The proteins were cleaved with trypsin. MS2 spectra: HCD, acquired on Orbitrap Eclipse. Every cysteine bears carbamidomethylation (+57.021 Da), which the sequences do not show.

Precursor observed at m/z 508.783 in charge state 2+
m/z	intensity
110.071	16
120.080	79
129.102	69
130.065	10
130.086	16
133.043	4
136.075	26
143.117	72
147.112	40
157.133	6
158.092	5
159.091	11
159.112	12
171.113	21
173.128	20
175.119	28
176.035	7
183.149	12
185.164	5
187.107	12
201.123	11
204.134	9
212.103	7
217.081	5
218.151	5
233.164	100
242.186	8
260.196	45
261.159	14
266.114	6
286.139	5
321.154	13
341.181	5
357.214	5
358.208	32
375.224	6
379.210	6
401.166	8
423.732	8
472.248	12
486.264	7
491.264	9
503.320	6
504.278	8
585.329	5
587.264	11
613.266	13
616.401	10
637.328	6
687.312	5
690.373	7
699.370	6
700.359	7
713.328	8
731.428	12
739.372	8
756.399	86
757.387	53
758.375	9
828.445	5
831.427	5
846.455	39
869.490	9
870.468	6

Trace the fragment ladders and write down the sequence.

Precursor at m/z 508.783 and 2+, hence neutral mass 1015.551 Da.

y series | from C-terminus | start H2O + H+ (19.018):
y1 147.112: +128.094 = K
y2 260.196: +113.084 = L/I
y3 375.224: +115.028 = D
y4 503.320: +128.096 = K
y5 616.401: +113.081 = L/I
y6 731.428: +115.027 = D
y7 846.455: +115.027 = D
Delta (MH+ - last y): 170.10 = a gap, perhaps A + V, or G + L/I

Series: b; read from: N-terminus; start: a proton (1.007):
b2 171.113: +170.106 = a gap, perhaps A + V, or G + L/I
b3 286.139: +115.026 = D
b4 401.166: +115.027 = D

From these steps alone: [170.106 Da]DDLKDLK. Mass does not tell L from I, so L stands for either.

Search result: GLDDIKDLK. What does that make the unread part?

170.106: GL, 170.106 by calculation
The whole peptide comes to 1015.555 Da, against 1015.551 measured.

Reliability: 0.99
Fragment assignments: y(1) at 147.112, y(2) at 260.196, y(3) at 375.224, y(4) at 503.320, y(5) at 616.401, y(6) at 731.428, y(7) at 846.455, y(7) 2+ at 423.732, b(2) at 171.113, b(3) at 286.139, b(4) at 401.166, y(1)-H2O at 129.102, y(1)-NH3 at 130.086, y(2)-H2O at 242.186, y(3)-H2O at 357.214, y(7)-H2O at 828.445, a(2) at 143.117